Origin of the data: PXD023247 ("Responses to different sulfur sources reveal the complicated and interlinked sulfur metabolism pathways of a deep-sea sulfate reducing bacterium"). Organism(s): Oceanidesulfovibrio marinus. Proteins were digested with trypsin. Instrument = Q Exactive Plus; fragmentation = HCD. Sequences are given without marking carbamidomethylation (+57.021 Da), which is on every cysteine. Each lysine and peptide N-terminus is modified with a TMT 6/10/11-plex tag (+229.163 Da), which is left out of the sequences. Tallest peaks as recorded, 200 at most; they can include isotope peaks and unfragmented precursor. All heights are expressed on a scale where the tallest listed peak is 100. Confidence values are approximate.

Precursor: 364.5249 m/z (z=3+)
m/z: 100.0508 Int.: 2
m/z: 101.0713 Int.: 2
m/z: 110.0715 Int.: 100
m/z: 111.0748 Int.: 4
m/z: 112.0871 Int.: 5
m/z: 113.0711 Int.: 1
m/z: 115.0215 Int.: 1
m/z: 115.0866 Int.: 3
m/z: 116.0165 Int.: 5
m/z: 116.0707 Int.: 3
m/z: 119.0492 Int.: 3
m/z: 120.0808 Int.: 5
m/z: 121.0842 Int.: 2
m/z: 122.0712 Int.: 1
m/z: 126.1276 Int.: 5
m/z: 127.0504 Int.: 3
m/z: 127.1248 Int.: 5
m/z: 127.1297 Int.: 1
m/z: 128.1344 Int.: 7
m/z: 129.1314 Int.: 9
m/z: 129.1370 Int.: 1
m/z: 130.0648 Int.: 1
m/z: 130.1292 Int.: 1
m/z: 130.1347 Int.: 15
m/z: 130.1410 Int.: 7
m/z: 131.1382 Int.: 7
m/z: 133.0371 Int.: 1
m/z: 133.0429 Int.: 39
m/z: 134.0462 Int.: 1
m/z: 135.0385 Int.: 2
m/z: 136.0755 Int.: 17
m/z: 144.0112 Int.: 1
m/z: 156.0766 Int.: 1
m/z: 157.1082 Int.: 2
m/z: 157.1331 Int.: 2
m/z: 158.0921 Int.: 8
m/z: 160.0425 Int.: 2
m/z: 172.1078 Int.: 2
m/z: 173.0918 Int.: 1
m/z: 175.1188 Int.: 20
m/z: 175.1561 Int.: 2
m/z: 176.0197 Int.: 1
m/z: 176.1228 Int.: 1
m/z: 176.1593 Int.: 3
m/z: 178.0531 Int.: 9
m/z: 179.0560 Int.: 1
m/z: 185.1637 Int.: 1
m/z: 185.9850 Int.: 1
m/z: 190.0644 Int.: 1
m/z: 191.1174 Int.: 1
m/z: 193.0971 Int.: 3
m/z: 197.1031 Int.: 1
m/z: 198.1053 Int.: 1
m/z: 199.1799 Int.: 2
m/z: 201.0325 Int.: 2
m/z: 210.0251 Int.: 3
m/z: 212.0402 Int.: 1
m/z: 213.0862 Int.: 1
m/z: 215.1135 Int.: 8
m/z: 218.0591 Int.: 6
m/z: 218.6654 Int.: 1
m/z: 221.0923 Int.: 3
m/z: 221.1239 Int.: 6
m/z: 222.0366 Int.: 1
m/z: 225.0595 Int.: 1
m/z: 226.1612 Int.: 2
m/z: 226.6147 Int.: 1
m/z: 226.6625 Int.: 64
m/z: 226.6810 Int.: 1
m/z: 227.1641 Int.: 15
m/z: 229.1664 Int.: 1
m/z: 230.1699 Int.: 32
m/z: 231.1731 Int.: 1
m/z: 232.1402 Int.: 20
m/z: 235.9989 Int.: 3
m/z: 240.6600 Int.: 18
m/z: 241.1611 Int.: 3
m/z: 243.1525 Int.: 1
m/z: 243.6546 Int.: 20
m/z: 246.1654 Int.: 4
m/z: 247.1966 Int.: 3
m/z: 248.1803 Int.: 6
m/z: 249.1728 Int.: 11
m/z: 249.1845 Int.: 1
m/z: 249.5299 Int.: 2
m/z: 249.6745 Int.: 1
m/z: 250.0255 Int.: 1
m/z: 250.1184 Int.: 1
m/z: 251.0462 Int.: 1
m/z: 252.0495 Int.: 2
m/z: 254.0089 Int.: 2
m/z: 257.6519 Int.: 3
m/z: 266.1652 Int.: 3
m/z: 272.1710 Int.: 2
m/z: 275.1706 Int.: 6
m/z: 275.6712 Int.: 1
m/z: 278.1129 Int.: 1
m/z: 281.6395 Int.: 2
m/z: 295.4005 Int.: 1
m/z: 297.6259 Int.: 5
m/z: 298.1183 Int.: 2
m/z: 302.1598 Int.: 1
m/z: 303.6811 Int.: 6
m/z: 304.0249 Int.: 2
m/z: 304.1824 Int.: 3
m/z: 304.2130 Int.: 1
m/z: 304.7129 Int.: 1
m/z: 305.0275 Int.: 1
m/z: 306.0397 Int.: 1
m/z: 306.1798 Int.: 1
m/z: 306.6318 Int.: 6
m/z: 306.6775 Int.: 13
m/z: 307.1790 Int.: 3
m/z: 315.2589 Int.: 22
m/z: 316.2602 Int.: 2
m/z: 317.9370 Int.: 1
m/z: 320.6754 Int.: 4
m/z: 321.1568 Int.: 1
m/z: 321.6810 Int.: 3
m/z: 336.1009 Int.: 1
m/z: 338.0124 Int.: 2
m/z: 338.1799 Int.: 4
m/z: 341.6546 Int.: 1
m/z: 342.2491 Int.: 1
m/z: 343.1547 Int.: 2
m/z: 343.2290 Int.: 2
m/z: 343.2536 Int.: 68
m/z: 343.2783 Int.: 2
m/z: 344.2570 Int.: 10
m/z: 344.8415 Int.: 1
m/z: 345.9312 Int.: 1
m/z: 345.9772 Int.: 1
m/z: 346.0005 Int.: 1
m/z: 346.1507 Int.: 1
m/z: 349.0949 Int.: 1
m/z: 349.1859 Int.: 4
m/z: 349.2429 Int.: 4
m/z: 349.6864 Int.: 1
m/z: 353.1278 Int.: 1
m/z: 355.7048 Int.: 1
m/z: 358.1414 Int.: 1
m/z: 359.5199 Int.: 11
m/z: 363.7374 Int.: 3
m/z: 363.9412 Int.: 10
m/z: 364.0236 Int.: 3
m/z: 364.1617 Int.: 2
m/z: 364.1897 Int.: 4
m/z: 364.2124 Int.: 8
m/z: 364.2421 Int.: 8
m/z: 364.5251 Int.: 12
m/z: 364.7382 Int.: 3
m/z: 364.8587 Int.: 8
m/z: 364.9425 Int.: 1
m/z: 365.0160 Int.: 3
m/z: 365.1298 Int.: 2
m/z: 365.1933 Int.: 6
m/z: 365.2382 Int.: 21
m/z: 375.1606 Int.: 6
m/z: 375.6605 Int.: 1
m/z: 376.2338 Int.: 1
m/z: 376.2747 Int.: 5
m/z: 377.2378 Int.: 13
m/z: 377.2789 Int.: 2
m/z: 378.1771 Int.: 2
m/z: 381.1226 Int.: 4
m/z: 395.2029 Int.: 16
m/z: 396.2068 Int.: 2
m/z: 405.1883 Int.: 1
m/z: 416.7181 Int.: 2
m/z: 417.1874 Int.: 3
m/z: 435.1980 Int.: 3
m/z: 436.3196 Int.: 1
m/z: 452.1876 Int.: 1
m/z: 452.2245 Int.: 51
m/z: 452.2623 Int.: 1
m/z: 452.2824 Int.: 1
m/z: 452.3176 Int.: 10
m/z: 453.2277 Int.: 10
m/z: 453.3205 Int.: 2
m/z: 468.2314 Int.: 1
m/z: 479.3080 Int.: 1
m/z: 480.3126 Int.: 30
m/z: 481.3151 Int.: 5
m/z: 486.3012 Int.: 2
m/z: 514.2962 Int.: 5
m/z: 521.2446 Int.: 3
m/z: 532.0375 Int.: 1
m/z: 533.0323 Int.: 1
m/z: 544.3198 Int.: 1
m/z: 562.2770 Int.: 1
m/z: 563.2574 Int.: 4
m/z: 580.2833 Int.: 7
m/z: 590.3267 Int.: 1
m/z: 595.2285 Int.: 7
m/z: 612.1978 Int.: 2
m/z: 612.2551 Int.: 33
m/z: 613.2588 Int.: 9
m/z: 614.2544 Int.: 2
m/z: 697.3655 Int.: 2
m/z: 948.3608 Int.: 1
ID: LHCGYGR (confident)
Mods: only the fixed ones; Calculated mass: 1090.5545 Da; Share of listed intensity explained: 59%; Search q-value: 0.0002
Marked peaks:
110.0715: Imm-H
111.0748: Imm-H 13C
112.0871: Imm-R-NH3
126.1276: reporter ion
127.1248: reporter ion
127.1297: reporter ion
128.1344: reporter ion
129.1314: reporter ion
129.1370: reporter ion
130.1292: reporter ion
130.1347: reporter ion
130.1410: reporter ion
131.1382: reporter ion
133.0429: Imm-C(cam)
134.0462: Imm-C(cam) 13C
136.0755: Imm-Y
157.1082: y1-H2O
158.0921: y1-NH3
175.1188: y1
176.1228: y1 13C
190.0644: int CG-CO
193.0971: int GY-CO
198.1053: y3^2
215.1135: y2-NH3
218.0591: int CG
221.0923: int GY
226.6147: y4^2
230.1699: whole tag
231.1731: whole tag 13C
232.1402: y2
240.6600: b2^2
241.1611: b2^2 13C
278.1129: int GYG
298.1183: y5-NH3^2
306.6318: y5^2
315.2589: a1
316.2602: a1 13C
320.6754: b3^2
343.2536: b1
344.2570: b1 13C
349.1859: b4^2
349.6864: b4^2 13C
364.5251: precursor^3
364.8587: precursor^3 13C
375.1606: y6^2
375.6605: y6^2 13C
378.1771: y3-NH3
381.1226: int CGY
395.2029: y3
396.2068: y3 13C
435.1980: y4-NH3
452.2245: y4
452.3176: a2
453.3205: a2 13C
480.3126: b2
481.3151: b2 13C
595.2285: y5-NH3
612.2551: y5
613.2588: y5 13C
697.3655: b4